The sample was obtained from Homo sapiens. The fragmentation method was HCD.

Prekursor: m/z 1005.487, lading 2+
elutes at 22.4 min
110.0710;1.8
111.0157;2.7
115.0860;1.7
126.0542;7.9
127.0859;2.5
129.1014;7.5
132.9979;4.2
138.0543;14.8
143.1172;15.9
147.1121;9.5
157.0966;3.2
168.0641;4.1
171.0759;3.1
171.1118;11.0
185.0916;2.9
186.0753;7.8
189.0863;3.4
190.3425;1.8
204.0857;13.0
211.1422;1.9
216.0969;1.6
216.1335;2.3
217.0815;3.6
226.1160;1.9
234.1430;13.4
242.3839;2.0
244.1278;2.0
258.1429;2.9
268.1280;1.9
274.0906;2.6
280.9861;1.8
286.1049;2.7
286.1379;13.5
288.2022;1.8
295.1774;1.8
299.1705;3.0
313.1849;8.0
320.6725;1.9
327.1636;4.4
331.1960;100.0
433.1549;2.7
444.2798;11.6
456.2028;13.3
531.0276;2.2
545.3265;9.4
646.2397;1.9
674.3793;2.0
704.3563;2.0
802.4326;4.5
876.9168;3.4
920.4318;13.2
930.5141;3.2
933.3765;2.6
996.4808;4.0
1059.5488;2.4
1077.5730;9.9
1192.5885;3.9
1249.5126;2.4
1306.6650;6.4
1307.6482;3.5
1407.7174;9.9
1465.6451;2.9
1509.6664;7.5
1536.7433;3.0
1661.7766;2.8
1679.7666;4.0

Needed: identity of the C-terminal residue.
K, that is, lysine.

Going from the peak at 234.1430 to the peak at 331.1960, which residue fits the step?
A residue mass of 97.0528, that of proline (P), matches the observed gap of 97.0530.

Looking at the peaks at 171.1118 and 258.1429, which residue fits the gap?
Observed 87.0311, residue mass 87.0320, matched to serine (S).

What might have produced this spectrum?
AVSSEETNDFKQETLPSK
Confidence: secure

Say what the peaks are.
mz,ion
331.1960,y(3)
143.1172,a(2)
234.1430,y(2)
456.2028,b(5)-H2O
920.4318,y(16) 2+
444.2798,y(4)
171.1118,b(2)
1407.7174,y(12)
1077.5730,y(9)
147.1121,y(1)
545.3265,y(5)
313.1849,y(3)-H2O
129.1014,y(1)-H2O
1306.6650,y(11)
802.4326,y(7)
327.1636,b(4)-H2O
1679.7666,b(15)
996.4808,p-H2O 2+
217.0815,int. SE
189.0863,int. SE-CO
876.9168,y(15) 2+
157.0966,int. PS-CO
930.5141,y(8)
1536.7433,y(13)
258.1429,b(3)
1465.6451,b(13)
185.0916,int. PS
1661.7766,b(15)-H2O
433.1549,int. SSEE
933.3765,b(9)
216.1335,y(2)-H2O
704.3563,y(12) 2+
674.3793,y(6)
211.1422,int. LP
216.0969,int. TN